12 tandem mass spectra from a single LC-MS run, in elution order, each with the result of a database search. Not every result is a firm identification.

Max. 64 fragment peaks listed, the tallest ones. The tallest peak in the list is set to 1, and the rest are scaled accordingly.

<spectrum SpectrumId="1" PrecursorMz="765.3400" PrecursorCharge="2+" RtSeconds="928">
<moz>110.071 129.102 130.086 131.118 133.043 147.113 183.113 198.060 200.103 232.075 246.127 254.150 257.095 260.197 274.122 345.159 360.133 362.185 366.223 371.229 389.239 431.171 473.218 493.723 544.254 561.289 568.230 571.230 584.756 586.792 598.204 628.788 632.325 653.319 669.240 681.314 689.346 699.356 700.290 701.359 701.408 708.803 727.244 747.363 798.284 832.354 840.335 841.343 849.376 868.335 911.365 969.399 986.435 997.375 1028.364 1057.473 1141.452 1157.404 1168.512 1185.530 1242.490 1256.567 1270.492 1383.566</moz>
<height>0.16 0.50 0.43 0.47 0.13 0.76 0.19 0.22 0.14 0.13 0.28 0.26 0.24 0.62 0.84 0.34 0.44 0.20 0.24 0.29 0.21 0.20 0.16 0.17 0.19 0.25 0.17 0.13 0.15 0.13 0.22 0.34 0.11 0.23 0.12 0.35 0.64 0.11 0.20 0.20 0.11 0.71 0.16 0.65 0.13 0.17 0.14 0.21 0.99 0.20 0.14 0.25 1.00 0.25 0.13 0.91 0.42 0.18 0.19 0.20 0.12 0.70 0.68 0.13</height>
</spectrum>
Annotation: 147.113 is y1 +K, 260.197 is y2 +L, 389.239 is y3 +E, 561.289 is y5 +GD, 632.325 is y6 +A, 689.346 is y7 +G, 849.376 is y8 +C[Carbamidomethyl], 986.435 is y9 +H, 493.723 is y9^2, 1057.473 is y10 +A, 1185.530 is y11 +Q, 1256.567 is y12 +A, 628.788 is y12^2, 708.803 is y13^2 +C[Carbamidomethyl], 274.122 is b2 +IC[Carbamidomethyl], 345.159 is b3 +A, 473.218 is b4 +Q, 544.254 is b5 +A, 681.314 is b6 +H, 841.343 is b7 +C[Carbamidomethyl], 969.399 is b9 +GA, 1141.452 is b11 +GD, 571.230 is b11^2, 1270.492 is b12 +E, 1383.566 is b13 +L, 129.102 is y1-H2O, 130.086 is y1-NH3, 371.229 is y3-H2O, 832.354 is y8-NH3, 1168.512 is y11-NH3, 584.756 is y11-NH3^2, 700.290 is y13-NH3^2, 246.127 is a2, 653.319 is a6, 200.103 is int(AQ), 232.075 is int(C[Carbamidomethyl]A), 360.133 is int(C[Carbamidomethyl]AQ), 431.171 is int(C[Carbamidomethyl]AQA), 110.071 is immonium H, 133.043 is immonium C(cam)
Possible identities: {"IC[Carbamidomethyl]AQAHC[Carbamidomethyl]GAGDELK": "90%"}
PTMs: carbamidomethylation on C2 and carbamidomethylation on C7 | Molecular formula: C61H100N20O22S2 | Calculated mass: 1528.6762 Da | Share of listed intensity explained: 75% | Observed mass: 1528.665 Da | Residues the ladder does not order: G10-D11

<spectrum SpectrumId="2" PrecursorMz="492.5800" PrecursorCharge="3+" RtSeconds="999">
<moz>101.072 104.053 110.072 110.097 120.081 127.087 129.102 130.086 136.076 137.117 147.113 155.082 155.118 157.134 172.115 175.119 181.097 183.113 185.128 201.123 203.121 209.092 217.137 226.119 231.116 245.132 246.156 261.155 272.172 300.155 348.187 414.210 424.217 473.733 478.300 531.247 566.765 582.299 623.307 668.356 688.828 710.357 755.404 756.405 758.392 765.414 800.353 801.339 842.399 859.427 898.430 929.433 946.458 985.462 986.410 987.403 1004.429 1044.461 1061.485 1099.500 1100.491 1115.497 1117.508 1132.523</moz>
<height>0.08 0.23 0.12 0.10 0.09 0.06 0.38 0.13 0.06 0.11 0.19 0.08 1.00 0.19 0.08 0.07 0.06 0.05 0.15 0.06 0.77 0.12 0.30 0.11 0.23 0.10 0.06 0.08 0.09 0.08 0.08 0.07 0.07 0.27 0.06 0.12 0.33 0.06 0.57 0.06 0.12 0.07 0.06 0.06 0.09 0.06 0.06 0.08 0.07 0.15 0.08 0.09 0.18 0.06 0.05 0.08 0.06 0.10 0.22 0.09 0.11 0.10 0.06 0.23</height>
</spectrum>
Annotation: 147.113 is y1 +K, 261.155 is y2 +N, 348.187 is y3 +S, 859.427 is y7, 946.458 is y8 +S, 473.733 is y8^2, 1061.485 is y9 +D, 531.247 is y9^2, 1132.523 is y10 +A, 566.765 is y10^2, 623.307 is y11^2 +L, 688.828 is y12^2 +M, 231.116 is b2 +VM, 129.102 is y1-H2O, 130.086 is y1-NH3, 842.399 is y7-NH3, 929.433 is y8-NH3, 1044.461 is y9-NH3, 1115.497 is y10-NH3, 203.121 is a2, 157.134 is int(LA-CO), 185.128 is int(LA), 217.137 is int(ML-CO), 245.132 is int(ML), 300.155 is int(LAD), 104.053 is immonium M
Possible identities: {"VMLADSPREESNK": "90%"}
PTMs: none | Molecular formula: C60H102N18O23S | Calculated mass: 1474.7086 Da | Share of listed intensity explained: 59% | Observed mass: 1474.718 Da | Residues the ladder does not order: P7-E10

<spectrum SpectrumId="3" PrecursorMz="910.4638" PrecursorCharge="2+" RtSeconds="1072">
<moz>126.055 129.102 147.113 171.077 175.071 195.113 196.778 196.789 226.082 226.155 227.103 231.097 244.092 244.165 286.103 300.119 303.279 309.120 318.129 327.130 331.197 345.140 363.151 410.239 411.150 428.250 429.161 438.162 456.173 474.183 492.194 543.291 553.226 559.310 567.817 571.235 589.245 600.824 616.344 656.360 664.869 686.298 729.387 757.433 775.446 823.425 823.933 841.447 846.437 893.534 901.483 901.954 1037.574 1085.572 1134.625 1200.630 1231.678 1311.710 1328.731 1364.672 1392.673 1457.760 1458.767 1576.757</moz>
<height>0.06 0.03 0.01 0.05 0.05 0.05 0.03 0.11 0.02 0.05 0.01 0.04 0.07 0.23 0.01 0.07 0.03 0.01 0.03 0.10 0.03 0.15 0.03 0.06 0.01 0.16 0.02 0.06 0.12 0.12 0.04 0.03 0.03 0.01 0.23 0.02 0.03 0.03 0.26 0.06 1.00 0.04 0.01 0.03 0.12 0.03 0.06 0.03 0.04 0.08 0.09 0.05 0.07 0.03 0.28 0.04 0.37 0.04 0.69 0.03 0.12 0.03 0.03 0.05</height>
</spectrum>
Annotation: 147.113 is y1 +K, 244.165 is y2 +P, 331.197 is y3 +S, 428.250 is y4 +P, 841.447 is y7 +RQE, 1037.574 is y9 +PV, 1134.625 is y10 +P, 567.817 is y10^2, 1231.678 is y11 +P, 616.344 is y11^2, 1328.731 is y12 +P, 664.869 is y12^2, 1457.760 is y13 +E, 729.387 is y13^2, 823.425 is y15^2 +ST, 175.071 is b2 +SS, 363.151 is b4 +ST, 492.194 is b5 +E, 589.245 is b6 +P, 686.298 is b7 +P, 1392.673 is b13, 1576.757 is b15 +PS, 129.102 is y1-H2O, 226.155 is y2-H2O, 410.239 is y4-H2O, 1311.710 is y12-NH3, 656.360 is y12-NH3^2, 244.092 is b3-H2O, 345.140 is b4-H2O, 474.183 is b5-H2O, 571.235 is b6-H2O, 1364.672 is a13, 901.954 is p-NH3^2, 195.113 is int(PP), 227.103 is int(EP), 231.097 is int(TE), 300.119 is int(STE-H2O), 318.129 is int(STE), 1458.767 is y13 iso1
Possible identities: {"SSSTEPPPPVRQEPSPK": "99%"}
PTMs: none | Molecular formula: C78H126N22O28 | Calculated mass: 1818.9112 Da | Share of listed intensity explained: 79% | Observed mass: 1818.913 Da | Residues the ladder does not order: S3-T4, P9-V10, R11-E13

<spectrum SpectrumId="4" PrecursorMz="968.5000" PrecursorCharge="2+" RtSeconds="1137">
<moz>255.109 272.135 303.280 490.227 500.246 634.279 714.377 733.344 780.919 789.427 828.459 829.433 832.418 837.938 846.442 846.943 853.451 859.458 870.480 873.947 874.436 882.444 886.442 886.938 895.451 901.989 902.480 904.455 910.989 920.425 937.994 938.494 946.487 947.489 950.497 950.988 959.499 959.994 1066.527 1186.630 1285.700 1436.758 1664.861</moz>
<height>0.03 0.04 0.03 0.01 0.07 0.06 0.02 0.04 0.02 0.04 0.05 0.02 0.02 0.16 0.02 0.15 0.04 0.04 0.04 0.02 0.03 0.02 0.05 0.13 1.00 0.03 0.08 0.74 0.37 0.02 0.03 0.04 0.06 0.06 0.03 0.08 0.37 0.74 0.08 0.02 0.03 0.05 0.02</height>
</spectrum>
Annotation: 490.227 is y5, 634.279 is y7 +GS, 733.344 is y8 +V, 832.418 is y9 +V, 1066.527 is y11 +PH, 1436.758 is y14 +TLR, 1664.861 is y16 +VE, 910.989 is y17^2 +R, 272.135 is b2 +DR, 500.246 is b4 +VE, 714.377 is b6 +TL, 870.480 is b7 +R, 780.919 is b15^2, 837.938 is b16^2 +N, 895.451 is b17^2 +D, 901.989 is y17-H2O^2, 902.480 is y17-NH3^2, 255.109 is b2-NH3, 853.451 is b7-NH3, 950.497 is b8-NH3, 1186.630 is b10-NH3, 1285.700 is b11-NH3, 886.442 is b17-H2O^2, 886.938 is b17-NH3^2, 959.499 is p-H2O^2, 959.994 is p-NH3^2
Possible identities: {"DRVETLRPHVVGSGGNDK": "99%"}
PTMs: none | Molecular formula: C80H134N28O28 | Calculated mass: 1934.9922 Da | Share of listed intensity explained: 71% | Observed mass: 1934.985 Da | Residues the ladder does not order: V3-E4, T5-L6, P8-H9, G12-S13

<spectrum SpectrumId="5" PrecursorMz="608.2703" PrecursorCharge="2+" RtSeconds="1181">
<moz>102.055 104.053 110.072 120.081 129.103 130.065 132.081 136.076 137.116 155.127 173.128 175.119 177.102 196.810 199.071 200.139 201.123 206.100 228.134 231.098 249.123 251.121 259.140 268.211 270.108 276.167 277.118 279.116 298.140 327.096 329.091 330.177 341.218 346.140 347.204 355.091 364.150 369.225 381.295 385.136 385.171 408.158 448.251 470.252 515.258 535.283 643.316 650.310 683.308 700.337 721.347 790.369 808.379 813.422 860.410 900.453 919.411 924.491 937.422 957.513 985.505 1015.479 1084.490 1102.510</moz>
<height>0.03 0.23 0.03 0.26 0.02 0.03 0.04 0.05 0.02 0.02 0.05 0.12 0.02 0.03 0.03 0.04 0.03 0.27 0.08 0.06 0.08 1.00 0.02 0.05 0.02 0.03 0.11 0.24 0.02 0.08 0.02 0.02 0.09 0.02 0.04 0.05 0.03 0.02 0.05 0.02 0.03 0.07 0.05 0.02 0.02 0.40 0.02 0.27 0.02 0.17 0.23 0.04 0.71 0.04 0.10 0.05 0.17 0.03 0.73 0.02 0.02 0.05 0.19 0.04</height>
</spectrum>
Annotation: 175.119 is y1 +R, 276.167 is y2 +T, 347.204 is y3 +A, 448.251 is y4 +T, 535.283 is y5 +S, 650.310 is y6 +D, 721.347 is y7 +A, 808.379 is y8 +S, 937.422 is y9 +E, 1084.490 is y10 +F, 279.116 is b2 +MF, 408.158 is b3 +E, 259.140 is y2-NH3, 330.177 is y3-NH3, 790.369 is y8-H2O, 919.411 is y9-H2O, 251.121 is a2, 249.123 is int(FE-CO), 277.118 is int(FE), 346.140 is int(FES-H2O), 364.150 is int(FES), 102.055 is immonium E, 104.053 is immonium M, 120.081 is immonium F
Possible identities: {"MFESADSTATR": "99%"}
PTMs: none | Molecular formula: C49H78N14O20S | Calculated mass: 1214.5238 Da | Share of listed intensity explained: 73% | Observed mass: 1214.526 Da | Residues the ladder does not order: none

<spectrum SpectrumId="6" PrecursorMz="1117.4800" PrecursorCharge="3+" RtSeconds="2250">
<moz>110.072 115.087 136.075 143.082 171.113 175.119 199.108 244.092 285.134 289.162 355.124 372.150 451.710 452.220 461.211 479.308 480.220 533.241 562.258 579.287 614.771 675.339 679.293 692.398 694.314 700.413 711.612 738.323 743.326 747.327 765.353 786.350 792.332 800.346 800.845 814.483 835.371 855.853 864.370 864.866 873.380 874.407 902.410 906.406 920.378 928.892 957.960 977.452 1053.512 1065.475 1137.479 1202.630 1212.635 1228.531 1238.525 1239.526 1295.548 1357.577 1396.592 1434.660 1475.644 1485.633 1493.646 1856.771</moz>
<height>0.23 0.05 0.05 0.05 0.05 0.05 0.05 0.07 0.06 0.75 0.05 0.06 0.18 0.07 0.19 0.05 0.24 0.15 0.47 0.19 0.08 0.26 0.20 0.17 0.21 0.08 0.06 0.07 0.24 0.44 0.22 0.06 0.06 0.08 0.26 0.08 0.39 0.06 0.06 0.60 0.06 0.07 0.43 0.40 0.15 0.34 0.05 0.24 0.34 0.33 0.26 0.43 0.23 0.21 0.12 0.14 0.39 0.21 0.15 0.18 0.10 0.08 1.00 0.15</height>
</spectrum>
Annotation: 175.119 is y1 +R, 289.162 is y2 +N, 461.211 is y4 +GD, 562.258 is y5 +T, 675.339 is y6 +I, 835.371 is y7 +C[Carbamidomethyl], 906.406 is y8 +A, 977.452 is y9 +A, 1137.479 is y10 +C[Carbamidomethyl], 1238.525 is y11 +T, 1295.548 is y12 +G, 1396.592 is y13 +T, 1493.646 is y14 +P, 747.327 is y14^2, 143.082 is b2 +AA, 480.220 is b5 +EAH, 579.287 is b6 +V, 694.314 is b7 +D, 765.353 is b8 +A, 902.410 is b9 +H, 451.710 is b9^2, 1065.475 is b10 +Y, 533.241 is b10^2, 1228.531 is b11 +Y, 614.771 is b11^2, 1357.577 is b12 +E, 679.293 is b12^2, 1485.633 is b13 +Q, 743.326 is b13^2, 800.346 is b14^2 +N, 864.866 is b15^2 +E, 1856.771 is b16 +Q, 928.892 is b16^2, 1475.644 is y14-H2O, 738.323 is y14-H2O^2, 855.853 is b15-H2O^2, 920.378 is b16-NH3^2, 115.087 is a2, 171.113 is int(PT-CO), 199.108 is int(PT), 244.092 is int(NE), 372.150 is int(EQN), 110.072 is immonium H, 136.075 is immonium Y, 800.845 is b14^2 iso1, 1239.526 is y11 iso1
Possible identities: {"AAEAHVDAHYYEQNEQPTGTC[Carbamidomethyl]AAC[Carbamidomethyl]ITGDNR selected as M+1": "90%"}
PTMs: carbamidomethylation on C21 and carbamidomethylation on C24 | Molecular formula: C137H205N43O52S2 | Calculated mass: 3348.4160 Da | Share of listed intensity explained: 83% | Observed mass: 3349.418 Da (M+1 peak) | Residues the ladder does not order: E3-H5, G27-D28

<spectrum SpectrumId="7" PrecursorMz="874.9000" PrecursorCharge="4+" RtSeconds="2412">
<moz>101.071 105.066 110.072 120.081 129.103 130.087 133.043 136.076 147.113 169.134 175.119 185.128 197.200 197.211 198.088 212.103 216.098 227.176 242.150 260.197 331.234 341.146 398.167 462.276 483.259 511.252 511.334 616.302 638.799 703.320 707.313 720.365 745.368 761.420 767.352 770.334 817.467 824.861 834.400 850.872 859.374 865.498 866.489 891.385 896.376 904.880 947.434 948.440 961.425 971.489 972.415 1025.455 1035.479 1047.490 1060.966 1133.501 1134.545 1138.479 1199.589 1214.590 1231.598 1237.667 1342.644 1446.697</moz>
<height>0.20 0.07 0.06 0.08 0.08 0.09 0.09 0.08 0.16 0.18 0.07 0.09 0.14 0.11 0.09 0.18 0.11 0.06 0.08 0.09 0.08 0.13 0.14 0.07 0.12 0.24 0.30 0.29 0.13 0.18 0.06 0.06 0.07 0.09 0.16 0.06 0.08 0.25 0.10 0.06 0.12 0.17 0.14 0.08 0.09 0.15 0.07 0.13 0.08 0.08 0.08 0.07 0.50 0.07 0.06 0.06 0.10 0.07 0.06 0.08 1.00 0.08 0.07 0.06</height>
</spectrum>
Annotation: 147.113 is y1 +K, 260.197 is y2 +I, 331.234 is y3 +A, 462.276 is y4 +M, 720.365 is y6 +EE, 834.400 is y7 +N, 948.440 is y8 +N, 1035.479 is y9 +S, 1134.545 is y10 +V, 1231.598 is y11 +P, 616.302 is y11^2, 1446.697 is y13 +SQ, 1133.501 is y30^3, 212.103 is b2 +PN, 341.146 is b3 +E, 398.167 is b4 +G, 511.252 is b5 +I, 745.368 is b7 +PH, 1047.490 is b10 +SSQ, 638.799 is b12^2 +TQ, 703.320 is b13^2 +E, 767.352 is b14^2 +Q, 824.861 is b15^2 +D, 904.880 is b16^2 +C[Carbamidomethyl], 961.425 is b17^2 +L, 1025.455 is b18^2 +Q, 129.103 is y1-H2O, 130.087 is y1-NH3, 1214.590 is y11-NH3, 1342.644 is y12-NH3, 896.376 is b16-NH3^2, 483.259 is a5, 185.128 is int(AI), 198.088 is int(SQ-H2O), 216.098 is int(SQ), 242.150 is int(LQ), 101.071 is immonium Q, 110.072 is immonium H, 133.043 is immonium C(cam)
Possible identities: {"PNEGIPHSSQTQEQDC[Carbamidomethyl]LQSQPVSNNEEMAIK selected as M+1": "90%"}
PTMs: carbamidomethylation on C16 | Molecular formula: C142H227N43O56S2 | Calculated mass: 3494.5678 Da | Share of listed intensity explained: 70% | Observed mass: 3495.571 Da (M+1 peak) | Residues the ladder does not order: P6-H7, S8-Q10, T11-Q12, S19-Q20

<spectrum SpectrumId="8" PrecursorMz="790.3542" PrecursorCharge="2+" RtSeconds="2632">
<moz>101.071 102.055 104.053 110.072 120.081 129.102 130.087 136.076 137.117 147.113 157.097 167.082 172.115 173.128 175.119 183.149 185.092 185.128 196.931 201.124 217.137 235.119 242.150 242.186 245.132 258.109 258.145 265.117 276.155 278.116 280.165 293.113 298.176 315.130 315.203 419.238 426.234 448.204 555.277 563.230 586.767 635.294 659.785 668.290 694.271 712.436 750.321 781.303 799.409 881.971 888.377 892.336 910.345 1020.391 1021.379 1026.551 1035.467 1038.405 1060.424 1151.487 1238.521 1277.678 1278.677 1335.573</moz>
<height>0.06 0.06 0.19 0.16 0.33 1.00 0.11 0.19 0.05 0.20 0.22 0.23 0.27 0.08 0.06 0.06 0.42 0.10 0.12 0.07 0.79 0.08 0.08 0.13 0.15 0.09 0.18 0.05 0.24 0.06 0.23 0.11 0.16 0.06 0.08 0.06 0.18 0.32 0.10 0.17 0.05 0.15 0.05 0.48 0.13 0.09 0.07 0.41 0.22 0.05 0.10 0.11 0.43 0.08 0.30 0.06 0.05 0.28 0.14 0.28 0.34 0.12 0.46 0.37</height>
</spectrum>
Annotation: 147.113 is y1 +K, 276.155 is y2 +E, 448.204 is y4 +GD, 563.230 is y5 +D, 694.271 is y6 +M, 781.303 is y7 +S, 910.345 is y8 +E, 1038.405 is y9 +Q, 1151.487 is y10 +L, 1238.521 is y11 +S, 1335.573 is y12 +P, 668.290 is y12^2, 245.132 is b2 +ML, 799.409 is b7, 129.102 is y1-H2O, 130.087 is y1-NH3, 258.145 is y2-H2O, 892.336 is y8-H2O, 1020.391 is y9-H2O, 1021.379 is y9-NH3, 217.137 is a2, 157.097 is int(PS-CO), 167.082 is int(PS-H2O), 173.128 is int(SL-CO), 185.092 is int(PS), 201.124 is int(SL), 242.150 is int(LQ), 258.109 is int(QE), 280.165 is int(LPS-H2O), 298.176 is int(LPS), 426.234 is int(PSLQ), 555.277 is int(PSLQE), 101.071 is immonium Q, 102.055 is immonium E, 104.053 is immonium M
Possible identities: {"MLPSLQESMDGDEK": "99%"}
PTMs: none | Molecular formula: C64H106N16O26S2 | Calculated mass: 1578.6906 Da | Share of listed intensity explained: 72% | Observed mass: 1578.694 Da | Residues the ladder does not order: M1-L2, G11-D12

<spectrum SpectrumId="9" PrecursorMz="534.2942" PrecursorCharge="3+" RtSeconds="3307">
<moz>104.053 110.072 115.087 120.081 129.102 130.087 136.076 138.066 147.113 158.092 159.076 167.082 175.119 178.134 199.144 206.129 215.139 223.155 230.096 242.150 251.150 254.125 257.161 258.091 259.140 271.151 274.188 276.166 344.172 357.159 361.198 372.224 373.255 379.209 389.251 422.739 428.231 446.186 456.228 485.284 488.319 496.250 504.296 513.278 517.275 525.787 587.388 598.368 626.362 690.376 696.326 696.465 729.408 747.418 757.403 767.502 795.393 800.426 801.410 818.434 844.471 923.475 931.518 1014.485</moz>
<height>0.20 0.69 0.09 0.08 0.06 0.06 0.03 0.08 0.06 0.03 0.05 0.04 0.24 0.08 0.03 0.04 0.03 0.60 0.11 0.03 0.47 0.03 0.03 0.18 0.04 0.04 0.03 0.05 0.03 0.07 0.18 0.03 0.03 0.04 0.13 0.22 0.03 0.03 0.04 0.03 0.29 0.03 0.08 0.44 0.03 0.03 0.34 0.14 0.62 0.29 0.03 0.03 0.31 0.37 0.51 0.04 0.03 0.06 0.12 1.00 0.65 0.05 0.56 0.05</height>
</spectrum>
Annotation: 175.119 is y1 +R, 276.166 is y2 +T, 389.251 is y3 +L, 488.319 is y4 +V, 587.388 is y5 +V, 747.418 is y6 +C[Carbamidomethyl], 844.471 is y7 +P, 422.739 is y7^2, 271.151 is b2 +NR, 513.278 is b4 +LE, 626.362 is b5 +L, 757.403 is b6 +M, 379.209 is b6^2, 1014.485 is b8 +PC[Carbamidomethyl], 158.092 is y1-NH3, 259.140 is y2-NH3, 372.224 is y3-NH3, 729.408 is y6-H2O, 254.125 is b2-NH3, 496.250 is b4-NH3, 485.284 is a4, 598.368 is a5, 199.144 is int(VV), 215.139 is int(LT), 230.096 is int(PC[Carbamidomethyl]-CO), 258.091 is int(PC[Carbamidomethyl]), 357.159 is int(PC[Carbamidomethyl]V), 456.228 is int(PC[Carbamidomethyl]VV), 104.053 is immonium M
Possible identities: {"NRLELMPC[Carbamidomethyl]VVLTR": "99%"}
PTMs: carbamidomethylation on C8 | Molecular formula: C68H121N21O19S2 | Calculated mass: 1599.8589 Da | Share of listed intensity explained: 51% | Observed mass: 1599.861 Da | Residues the ladder does not order: N1-R2, L3-E4

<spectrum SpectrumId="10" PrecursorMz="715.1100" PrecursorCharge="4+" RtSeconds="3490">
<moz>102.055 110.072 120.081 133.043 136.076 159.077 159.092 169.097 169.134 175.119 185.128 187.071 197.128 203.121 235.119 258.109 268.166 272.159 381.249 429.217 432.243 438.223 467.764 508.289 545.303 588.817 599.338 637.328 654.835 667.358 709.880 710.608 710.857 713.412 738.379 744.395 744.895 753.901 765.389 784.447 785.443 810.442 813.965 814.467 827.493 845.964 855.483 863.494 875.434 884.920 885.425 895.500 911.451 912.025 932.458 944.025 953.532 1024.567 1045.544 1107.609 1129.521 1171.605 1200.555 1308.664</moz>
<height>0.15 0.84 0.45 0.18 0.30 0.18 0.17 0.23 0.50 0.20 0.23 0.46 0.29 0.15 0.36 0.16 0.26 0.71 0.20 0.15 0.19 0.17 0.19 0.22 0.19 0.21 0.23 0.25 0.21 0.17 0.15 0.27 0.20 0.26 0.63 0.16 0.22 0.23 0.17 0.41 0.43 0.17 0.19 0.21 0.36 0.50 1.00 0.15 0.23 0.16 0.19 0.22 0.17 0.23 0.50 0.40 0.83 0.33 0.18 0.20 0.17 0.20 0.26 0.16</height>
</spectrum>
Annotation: 175.119 is y1 +R, 508.289 is y4 +FVS, 637.328 is y5 +E, 738.379 is y6 +T, 875.434 is y7 +H, 438.223 is y7^2, 932.458 is y8 +G, 1045.544 is y9 +L, 884.920 is y15^2, 713.412 is b6, 784.447 is b7 +A, 855.483 is b8 +A, 545.303 is b10^2 +PH, 588.817 is b11^2 +S, 709.880 is b13^2 +IE, 429.217 is y7-H2O^2, 467.764 is b9-H2O^2, 744.395 is b14-H2O^2, 827.493 is a8, 710.608 is p-H2O^4, 710.857 is p-NH3^4, 169.097 is int(AP), 235.119 is int(PH), 102.055 is immonium E, 110.072 is immonium H, 120.081 is immonium F, 133.043 is immonium C(cam), 159.092 is immonium W, 744.895 is b14-H2O^2 iso1, 885.425 is y15^2 iso1
Possible identities: {"IRVSWAAAPHSIESFC[Carbamidomethyl]LGHTEFVSR": "99%"}
PTMs: carbamidomethylation on C16 | Molecular formula: C128H193N37O36S | Calculated mass: 2856.4130 Da | Share of listed intensity explained: 48% | Observed mass: 2856.411 Da | Residues the ladder does not order: I1-A6, P9-H10, I12-E13, S14-C16, F22-S24

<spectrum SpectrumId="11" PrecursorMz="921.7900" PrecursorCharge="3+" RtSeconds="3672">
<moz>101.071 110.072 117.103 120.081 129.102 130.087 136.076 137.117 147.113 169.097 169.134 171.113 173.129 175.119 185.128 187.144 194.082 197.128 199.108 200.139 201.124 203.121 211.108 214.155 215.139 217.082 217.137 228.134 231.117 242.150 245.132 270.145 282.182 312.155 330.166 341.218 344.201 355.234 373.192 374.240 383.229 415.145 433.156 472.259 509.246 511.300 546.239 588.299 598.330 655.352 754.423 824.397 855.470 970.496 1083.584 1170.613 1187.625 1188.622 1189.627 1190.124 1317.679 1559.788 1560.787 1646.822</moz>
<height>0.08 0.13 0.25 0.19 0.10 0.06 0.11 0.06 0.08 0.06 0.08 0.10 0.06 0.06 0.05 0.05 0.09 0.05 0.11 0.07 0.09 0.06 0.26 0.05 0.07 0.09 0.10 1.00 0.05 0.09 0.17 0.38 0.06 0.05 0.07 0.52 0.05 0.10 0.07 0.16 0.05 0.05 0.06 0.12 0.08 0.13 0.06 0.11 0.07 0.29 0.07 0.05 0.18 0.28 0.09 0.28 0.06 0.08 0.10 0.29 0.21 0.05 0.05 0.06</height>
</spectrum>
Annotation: 147.113 is y1 +K, 374.240 is y4 +GAV, 511.300 is y5 +H, 598.330 is y6 +S, 655.352 is y7 +G, 754.423 is y8 +V, 855.470 is y9 +T, 970.496 is y10 +D, 1083.584 is y11 +I, 1170.613 is y12 +S, 1317.679 is y13 +F, 824.397 is y16^2 +SN[Deamidated]Q, 228.134 is b2 +VQ, 341.218 is b3 +L, 472.259 is b4 +M, 129.102 is y1-H2O, 130.087 is y1-NH3, 211.108 is b2-NH3, 200.139 is a2, 171.113 is int(AV), 173.129 is int(VT-CO), 201.124 is int(VT), 203.121 is int(MV-CO), 214.155 is int(QL-CO), 217.082 is int(TD), 217.137 is int(LM-CO), 231.117 is int(MV), 242.150 is int(QL), 245.132 is int(LM), 312.155 is int(SEL-H2O), 330.166 is int(SEL), 344.201 is int(LMV), 373.192 is int(QLM), 433.156 is int(TDSE), 101.071 is immonium Q, 110.072 is immonium H, 120.081 is immonium F
Possible identities: {"VQLMVTDSELSN[Deamidated]QFSIDTVGSHGAVK": "40%", "VQLMVTDSELSNQ[Deamidated]FSIDTVGSHGAVK": "35%", "VQLMVTDSELSNQFSIDTVGSHGAVK selected as M+1": "20%"}
Observed mass: 2762.348 Da

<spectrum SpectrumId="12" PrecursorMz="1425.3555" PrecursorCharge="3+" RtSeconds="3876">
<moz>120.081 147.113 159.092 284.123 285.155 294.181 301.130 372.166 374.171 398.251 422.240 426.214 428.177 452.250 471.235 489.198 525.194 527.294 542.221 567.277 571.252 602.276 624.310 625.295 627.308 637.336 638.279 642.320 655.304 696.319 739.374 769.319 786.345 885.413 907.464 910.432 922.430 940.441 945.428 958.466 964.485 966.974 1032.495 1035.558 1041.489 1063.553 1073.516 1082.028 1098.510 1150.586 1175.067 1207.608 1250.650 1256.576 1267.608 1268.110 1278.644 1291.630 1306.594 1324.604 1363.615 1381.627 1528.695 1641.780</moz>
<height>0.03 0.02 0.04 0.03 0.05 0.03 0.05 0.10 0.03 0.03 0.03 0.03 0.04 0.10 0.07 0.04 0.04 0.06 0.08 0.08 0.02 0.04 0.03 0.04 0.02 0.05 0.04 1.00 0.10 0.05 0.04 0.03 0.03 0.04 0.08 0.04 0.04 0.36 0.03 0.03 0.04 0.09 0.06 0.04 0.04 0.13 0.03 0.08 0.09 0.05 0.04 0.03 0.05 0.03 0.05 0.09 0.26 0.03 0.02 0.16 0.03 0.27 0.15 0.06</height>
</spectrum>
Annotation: 147.113 is y1 +K, 294.181 is y2 +F, 452.250 is y4 +GT, 567.277 is y5 +D, 696.319 is y6 +E, 940.441 is y8 +PF, 1041.489 is y9 +T, 1098.510 is y10 +G, 1324.604 is y12 +PE, 1381.627 is y13 +G, 1528.695 is y14 +F, 1641.780 is y15 +I, 398.251 is b3 +RLQ, 527.294 is b4 +E, 642.320 is b5 +D, 739.374 is b6 +P, 907.464 is b8 +PA, 964.485 is b9 +G, 1063.553 is b10 +V, 1150.586 is b11 +S, 1207.608 is b12 +G, 1278.644 is b13 +A, 910.432 is b18^2, 966.974 is b19^2 +I, 1032.495 is b20^2 +M, 1082.028 is b21^2 +V, 1175.067 is b22^2 +W, 1267.608 is b24^2 +NA, 922.430 is y8-H2O, 1306.594 is y12-H2O, 1363.615 is y13-H2O, 624.310 is b5-H2O, 625.295 is b5-NH3, 958.466 is b19-NH3^2, 1073.516 is b21-NH3^2, 1035.558 is a10, 1250.650 is a13, 284.123 is int(GPE), 285.155 is int(NAV), 301.130 is int(WN), 372.166 is int(WNA), 374.171 is int(PFE), 422.240 is int(PPAGV), 428.177 is int(PSEN), 471.235 is int(VWNA), 489.198 is int(PFED), 542.221 is int(PSENN), 655.304 is int(PSENNI), 120.081 is immonium F, 159.092 is immonium W, 1268.110 is b24^2 iso1
Possible identities: {"RLQEDPPAGVSGAPSENNIMVWNAVIFGPEGTPFEDGTFK": "99%"}
PTMs: none | Molecular formula: C191H285N49O61S | Calculated mass: 4273.0426 Da | Share of listed intensity explained: 92% | Observed mass: 4273.045 Da | Residues the ladder does not order: R1-Q3, P7-A8, P14-N18, N23-A24, P29-E30, P33-F34, G37-T38

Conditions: This one is from Homo sapiens. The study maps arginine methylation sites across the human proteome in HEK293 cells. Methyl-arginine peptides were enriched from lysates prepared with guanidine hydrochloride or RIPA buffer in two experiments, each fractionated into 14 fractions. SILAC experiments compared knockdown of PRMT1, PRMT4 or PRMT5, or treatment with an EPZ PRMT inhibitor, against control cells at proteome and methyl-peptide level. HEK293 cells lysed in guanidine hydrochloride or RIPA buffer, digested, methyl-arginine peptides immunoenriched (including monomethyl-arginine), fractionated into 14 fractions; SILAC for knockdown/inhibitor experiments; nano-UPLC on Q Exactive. Sample details: strain: HEK293; material: cells; extract: total proteome; method: SILAC labelling; fraction: 10. Digestion enzyme: trypsin. Frag. method: HCD.